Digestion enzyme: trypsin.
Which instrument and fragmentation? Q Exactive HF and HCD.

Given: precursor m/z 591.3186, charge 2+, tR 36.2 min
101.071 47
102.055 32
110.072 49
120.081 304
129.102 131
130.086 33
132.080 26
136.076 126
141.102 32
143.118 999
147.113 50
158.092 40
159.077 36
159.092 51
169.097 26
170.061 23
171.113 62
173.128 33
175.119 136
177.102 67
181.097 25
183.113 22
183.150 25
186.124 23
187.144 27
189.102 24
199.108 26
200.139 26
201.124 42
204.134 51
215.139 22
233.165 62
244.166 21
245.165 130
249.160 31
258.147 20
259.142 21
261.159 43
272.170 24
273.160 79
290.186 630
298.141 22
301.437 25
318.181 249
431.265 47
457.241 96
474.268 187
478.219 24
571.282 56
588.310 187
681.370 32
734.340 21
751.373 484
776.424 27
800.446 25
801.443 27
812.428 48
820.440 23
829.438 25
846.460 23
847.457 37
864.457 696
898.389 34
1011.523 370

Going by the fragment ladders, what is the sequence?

Precursor at m/z 591.3186 and 2+, hence neutral mass 1180.623 Da.

y series (read from the C-terminus; start 19.018, water plus a proton):
y1 175.119: +156.101 = R
y? 474.268: +299.149 = a gap that could be L/I + W
y? 588.310: +114.042 = N
y? 751.373: +163.063 = Y
y? 864.457: +113.084 = L/I
y? 1011.523: +147.066 = F
Final y -> MH+: 170.11 = L/I with the terminal +57.02

Stepping through the b ions from the N-terminus, beginning from a proton (1.007):
b1 171.113: +170.106 = L/I with the terminal +57.02
b2 318.181: +147.068 = F
b3 431.265: +113.084 = L/I

These singly charged ions give only part of the sequence: [Carbamidomethyl]-LFLYN<gap 299.149>R. L = Leu or Ile.

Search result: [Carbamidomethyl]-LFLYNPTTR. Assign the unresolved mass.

PTT weighs 299.148, for the gap of 299.149.
Calculated mass 1180.624 Da; observed 1180.623 Da.

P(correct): 85%
Ions assigned: imm(F) 120.08; imm(Y) 136.08; a1 143.12; y1-NH3 158.09; b1 171.11; y1 175.12; int(PT-H2O) 181.10; int(PT) 199.11; int(FL-CO) 233.17; y2-NH3 259.14; int(FL) 261.16; a2 290.19; b2 318.18; b3 431.27; y4-NH3 457.24; y4 474.27; y5-NH3 571.28; y5 588.31; y6-NH3 734.34; y6 751.37; y7 864.46; y8 1011.52